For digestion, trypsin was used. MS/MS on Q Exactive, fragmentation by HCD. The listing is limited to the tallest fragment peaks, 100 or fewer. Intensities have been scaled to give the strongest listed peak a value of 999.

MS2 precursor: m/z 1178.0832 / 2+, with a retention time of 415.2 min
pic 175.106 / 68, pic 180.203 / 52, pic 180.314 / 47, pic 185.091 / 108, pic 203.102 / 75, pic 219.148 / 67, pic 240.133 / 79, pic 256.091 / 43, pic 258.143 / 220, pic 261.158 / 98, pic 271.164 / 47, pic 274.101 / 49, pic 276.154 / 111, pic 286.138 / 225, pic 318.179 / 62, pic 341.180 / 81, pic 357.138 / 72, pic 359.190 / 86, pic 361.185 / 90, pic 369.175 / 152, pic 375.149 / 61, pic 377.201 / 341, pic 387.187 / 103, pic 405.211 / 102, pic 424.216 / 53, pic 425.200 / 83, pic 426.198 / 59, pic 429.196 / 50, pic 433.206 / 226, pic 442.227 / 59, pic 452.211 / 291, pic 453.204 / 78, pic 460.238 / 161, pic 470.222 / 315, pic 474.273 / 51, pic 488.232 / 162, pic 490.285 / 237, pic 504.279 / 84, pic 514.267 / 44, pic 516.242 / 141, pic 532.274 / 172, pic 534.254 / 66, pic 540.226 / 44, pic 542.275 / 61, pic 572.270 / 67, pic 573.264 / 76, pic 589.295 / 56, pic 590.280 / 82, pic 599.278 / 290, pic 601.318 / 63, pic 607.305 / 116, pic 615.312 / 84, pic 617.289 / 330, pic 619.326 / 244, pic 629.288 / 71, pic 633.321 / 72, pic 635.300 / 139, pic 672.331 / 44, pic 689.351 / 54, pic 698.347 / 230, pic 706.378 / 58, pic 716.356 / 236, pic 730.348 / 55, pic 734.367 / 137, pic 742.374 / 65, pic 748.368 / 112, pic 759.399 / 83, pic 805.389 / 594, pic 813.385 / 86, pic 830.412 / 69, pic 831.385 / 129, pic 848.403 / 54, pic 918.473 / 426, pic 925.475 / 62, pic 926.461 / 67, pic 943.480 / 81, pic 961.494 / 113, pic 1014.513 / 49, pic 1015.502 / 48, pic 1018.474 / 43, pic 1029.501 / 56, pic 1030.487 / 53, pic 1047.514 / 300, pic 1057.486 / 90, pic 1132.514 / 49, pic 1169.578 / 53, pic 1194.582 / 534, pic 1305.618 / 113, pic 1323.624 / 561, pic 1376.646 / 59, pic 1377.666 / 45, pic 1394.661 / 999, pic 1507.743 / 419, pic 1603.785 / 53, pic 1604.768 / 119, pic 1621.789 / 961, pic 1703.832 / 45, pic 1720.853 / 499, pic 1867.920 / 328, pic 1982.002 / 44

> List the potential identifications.
TTN[Deamidated]GLFVNLAEFELGEELTEK
Conf.: 0.98

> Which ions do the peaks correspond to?
ion	m/z
y_2	276.154
y_3	377.201
y_4	490.285
y_5	619.326
y_6	748.368
y_7	805.389
y_8	918.473
y_9	1047.514
y_10	1194.582
y_11	1323.624
y_12	1394.661
y_13	1507.743
y_14	1621.789
y_15	1720.853
y_16	1867.920
b_2	203.102
b_4	375.149
b_5	488.232
b_6	635.300
b_7	734.367
b_8	848.403
b_9	961.494
y_2-H2O	258.143
y_3-H2O	359.190
y_5-H2O	601.318
y_9-H2O	1029.501
y_9-NH3	1030.487
y_11-H2O	1305.618
y_12-H2O	1376.646
y_14-H2O	1603.785
y_14-NH3	1604.768
y_15-NH3	1703.832
b_2-H2O	185.091
b_4-H2O	357.138
b_5-H2O	470.222
b_6-H2O	617.289
b_7-H2O	716.356
b_8-NH3	831.385
b_9-H2O	943.480
b_10-H2O	1014.513
b_10-NH3	1015.502
a_2	175.106
a_5	460.238
a_6	607.305
TN[Deamidated]G-H2O internal	256.091
LF internal	261.158
TN[Deamidated]G internal	274.101
N[Deamidated]GL internal	286.138
GLF internal	318.179
FVN internal	361.185
TN[Deamidated]GL internal	387.187
ELGE internal	429.196
N[Deamidated]GLF internal	433.206